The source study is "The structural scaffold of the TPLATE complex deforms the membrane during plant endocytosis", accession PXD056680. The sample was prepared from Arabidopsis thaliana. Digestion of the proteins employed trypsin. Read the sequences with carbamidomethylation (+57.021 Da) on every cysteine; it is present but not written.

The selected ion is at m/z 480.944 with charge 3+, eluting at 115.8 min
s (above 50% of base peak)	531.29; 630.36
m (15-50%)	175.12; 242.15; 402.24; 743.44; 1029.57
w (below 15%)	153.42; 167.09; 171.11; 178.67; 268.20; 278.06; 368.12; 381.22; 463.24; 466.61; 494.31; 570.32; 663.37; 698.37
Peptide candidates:
1) GILQAGSAIVENLR - firm, 99%
Elemental formula: C62H109N19O20
Intensity explained: 75%
Bonds covered: 7 of 13
Neutral mass: 1439.810 Da
Order taken from the database: G1-I2, L3-Q4, A5-A8, N12-L13
Matched peaks:
630.36 → y5
531.29 → y4
402.24 → y3
242.15 → int. LQ
1029.57 → y10
175.12 → y1
743.44 → y6
698.37 → b8
570.32 → y11-H2O++
171.11 → b2